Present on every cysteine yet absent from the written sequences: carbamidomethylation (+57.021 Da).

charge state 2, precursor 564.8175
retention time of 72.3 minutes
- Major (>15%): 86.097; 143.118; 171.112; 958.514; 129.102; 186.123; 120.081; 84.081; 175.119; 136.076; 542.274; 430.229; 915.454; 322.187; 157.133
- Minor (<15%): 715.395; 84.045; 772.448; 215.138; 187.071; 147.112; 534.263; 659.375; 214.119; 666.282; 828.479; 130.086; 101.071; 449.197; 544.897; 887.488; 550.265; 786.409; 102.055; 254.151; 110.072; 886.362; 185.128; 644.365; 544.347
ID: AVADLDVQGIK - very high
Formula: C49H85N13O17
Theoretical neutral mass: 1127.6186 Da
Intensity explained: 53%
Bonds covered: 6 of 10
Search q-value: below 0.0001
Protein match: Fe-S oxidoreductase (BATR1942_13025, A0ABN3ZD83)
Position in protein: 214-224
Order not shown by the fragments: A1-V2, V7-I10
Fragment matches:
imm L/I	86.097
a2	143.118
b2	171.112
y9	958.514
y1-H2O	129.102
imm K-NH3	84.081
imm Q-NH3	84.045
y7	772.448
internal-AD	187.071
y1	147.112
y6	659.375
y1-NH3	130.086
imm Q	101.071
y8	887.488
y5	544.347

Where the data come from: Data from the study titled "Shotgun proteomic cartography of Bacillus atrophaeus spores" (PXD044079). The analysed material came from Bacillus atrophaeus ATCC 9372. Recorded for this sample: strain: ATCC 9372; material: spores; extract: SDS-PAGE single band, trypsin digest. enzyme=trypsin. What were the spectra measured on? Q Exactive HF.